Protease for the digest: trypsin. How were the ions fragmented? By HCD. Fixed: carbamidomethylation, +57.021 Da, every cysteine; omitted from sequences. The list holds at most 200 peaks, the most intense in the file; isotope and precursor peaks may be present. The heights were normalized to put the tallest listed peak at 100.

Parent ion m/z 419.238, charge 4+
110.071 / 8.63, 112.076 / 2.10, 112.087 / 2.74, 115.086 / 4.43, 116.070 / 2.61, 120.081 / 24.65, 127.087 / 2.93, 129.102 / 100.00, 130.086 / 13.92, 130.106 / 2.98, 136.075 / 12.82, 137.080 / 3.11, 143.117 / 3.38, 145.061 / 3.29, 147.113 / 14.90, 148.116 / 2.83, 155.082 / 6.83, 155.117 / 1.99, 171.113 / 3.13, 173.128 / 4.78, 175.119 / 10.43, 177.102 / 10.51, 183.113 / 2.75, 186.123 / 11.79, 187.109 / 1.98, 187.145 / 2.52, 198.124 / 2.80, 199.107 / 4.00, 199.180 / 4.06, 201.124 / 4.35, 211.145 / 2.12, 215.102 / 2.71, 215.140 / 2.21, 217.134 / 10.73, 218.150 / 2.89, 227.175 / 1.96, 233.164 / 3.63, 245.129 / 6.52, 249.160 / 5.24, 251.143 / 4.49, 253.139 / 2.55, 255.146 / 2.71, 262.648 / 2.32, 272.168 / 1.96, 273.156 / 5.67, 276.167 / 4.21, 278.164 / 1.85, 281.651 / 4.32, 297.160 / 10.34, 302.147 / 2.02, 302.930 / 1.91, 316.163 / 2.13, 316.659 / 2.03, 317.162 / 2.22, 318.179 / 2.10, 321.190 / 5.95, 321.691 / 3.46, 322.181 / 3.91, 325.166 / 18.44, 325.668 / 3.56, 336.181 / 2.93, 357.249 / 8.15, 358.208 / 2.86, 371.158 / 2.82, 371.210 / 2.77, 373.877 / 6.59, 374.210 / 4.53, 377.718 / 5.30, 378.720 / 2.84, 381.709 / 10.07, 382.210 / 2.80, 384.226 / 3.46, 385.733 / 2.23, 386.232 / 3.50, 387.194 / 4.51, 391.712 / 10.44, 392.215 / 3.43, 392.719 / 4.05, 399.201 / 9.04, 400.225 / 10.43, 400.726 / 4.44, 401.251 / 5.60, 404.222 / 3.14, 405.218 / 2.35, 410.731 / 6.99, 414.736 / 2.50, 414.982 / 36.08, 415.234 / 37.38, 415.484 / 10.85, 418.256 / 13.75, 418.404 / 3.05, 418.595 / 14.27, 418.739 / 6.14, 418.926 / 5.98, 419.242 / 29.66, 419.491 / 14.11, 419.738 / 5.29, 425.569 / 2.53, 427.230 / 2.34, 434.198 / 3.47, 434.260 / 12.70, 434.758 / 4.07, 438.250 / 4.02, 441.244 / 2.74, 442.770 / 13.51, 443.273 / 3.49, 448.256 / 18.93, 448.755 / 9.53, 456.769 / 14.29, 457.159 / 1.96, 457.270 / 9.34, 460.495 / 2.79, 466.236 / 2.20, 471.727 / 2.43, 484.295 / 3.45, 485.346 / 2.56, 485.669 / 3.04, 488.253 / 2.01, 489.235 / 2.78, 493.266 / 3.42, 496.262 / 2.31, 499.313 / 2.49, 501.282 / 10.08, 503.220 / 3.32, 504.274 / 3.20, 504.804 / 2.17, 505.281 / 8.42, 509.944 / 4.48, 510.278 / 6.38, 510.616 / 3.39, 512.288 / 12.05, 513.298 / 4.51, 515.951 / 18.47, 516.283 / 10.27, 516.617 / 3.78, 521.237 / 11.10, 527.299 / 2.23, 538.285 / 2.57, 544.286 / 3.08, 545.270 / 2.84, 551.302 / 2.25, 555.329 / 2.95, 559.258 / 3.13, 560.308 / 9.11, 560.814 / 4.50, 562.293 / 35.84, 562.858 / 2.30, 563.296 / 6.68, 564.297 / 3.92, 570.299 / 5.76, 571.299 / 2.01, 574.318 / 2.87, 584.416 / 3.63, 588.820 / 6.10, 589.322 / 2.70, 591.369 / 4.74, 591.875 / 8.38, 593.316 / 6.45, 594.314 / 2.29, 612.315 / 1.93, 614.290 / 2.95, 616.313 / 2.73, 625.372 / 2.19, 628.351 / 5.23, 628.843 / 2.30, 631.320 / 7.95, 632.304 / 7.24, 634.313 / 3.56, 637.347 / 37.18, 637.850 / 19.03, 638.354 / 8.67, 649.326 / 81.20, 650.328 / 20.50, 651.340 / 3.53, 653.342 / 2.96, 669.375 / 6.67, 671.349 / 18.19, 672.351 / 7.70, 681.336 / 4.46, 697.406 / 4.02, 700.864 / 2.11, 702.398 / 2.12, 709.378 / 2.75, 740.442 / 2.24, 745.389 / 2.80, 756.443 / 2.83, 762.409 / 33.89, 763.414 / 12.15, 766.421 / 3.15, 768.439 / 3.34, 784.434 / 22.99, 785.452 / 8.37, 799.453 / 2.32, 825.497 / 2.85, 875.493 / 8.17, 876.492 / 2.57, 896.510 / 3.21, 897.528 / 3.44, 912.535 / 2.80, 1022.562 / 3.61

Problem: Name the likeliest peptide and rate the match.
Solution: KSGKPGPFLLSGSRDK [near certain]

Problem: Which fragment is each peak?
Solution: 112.087 is imm. R-NH3, 120.081 is imm. F, 127.087 is int. PG-CO, 129.102 is y1-H2O, 130.086 is y1-NH3, 130.106 is y1-H2O+i, 145.061 is int. SG, 147.113 is y1, 148.116 is y1+i, 155.082 is int. PG, 173.128 is int. LS-CO, 183.113 is int. LS-H2O, 186.123 is int. GK, 198.124 is b2-H2O, 199.107 is b2-NH3, 199.180 is int. LL-CO, 201.124 is int. LS, 217.134 is int. PF-CO, 227.175 is int. LL, 245.129 is int. PF, 253.139 is y4(2+), 255.146 is b3-H2O, 273.156 is b3, 278.164 is b6(2+), 281.651 is y5(2+), 302.147 is int. GPF, 316.163 is y6-H2O(2+), 318.179 is b7-NH3(2+), 325.166 is y6(2+), 325.668 is y6(2+)+i, 373.877 is y10(3+), 374.210 is y10(3+)+i, 381.709 is y7(2+), 382.210 is y7(2+)+i, 384.226 is b4-NH3, 391.712 is b8-NH3(2+), 392.215 is b8-NH3(2+)+i, 399.201 is int. PGPF, 400.225 is b8(2+), 400.726 is b8(2+)+i, 401.251 is b4, 414.736 is parent-H2O(4+), 414.982 is parent-NH3(4+), 415.234 is int. GPFL, 419.242 is parent(4+), 419.491 is parent(4+)+i, 419.738 is parent(4+)+2i, 438.250 is y8(2+), 448.256 is b9-NH3(2+), 448.755 is b9-NH3(2+)+i, 456.769 is b9(2+), 457.270 is b9(2+)+i, 509.944 is b15(3+), 510.278 is b15(3+)+i, 510.616 is b15(3+)+2i, 512.288 is int. PGPFL, 515.951 is y15(3+), 516.283 is y15(3+)+i, 516.617 is y15(3+)+2i, 544.286 is y5-H2O, 545.270 is y5-NH3, 551.302 is y10-H2O(2+), 555.329 is b6, 560.308 is y10(2+), 560.814 is y10(2+)+i, 562.293 is y5, 563.296 is y5+i, 564.297 is y5+2i, 588.820 is y11(2+), 589.322 is y11(2+)+i, 625.372 is int. PGPFLL, 631.320 is y6-H2O, 632.304 is y6-NH3, 637.347 is y12(2+), 637.850 is y12(2+)+i, 638.354 is y12(2+)+2i, 649.326 is y6, 650.328 is y6+i, 745.389 is y7-NH3, 762.409 is y7, 763.414 is y7+i, 799.453 is b8, 875.493 is y8, 876.492 is y8+i, 912.535 is b9, 1022.562 is y9
Another precursor seems to contribute: AGIRDGVVKPLK [z=3] - 357.249 is y3, 485.346 is y4, 570.299 is b6, 584.416 is y5, 768.439 is b8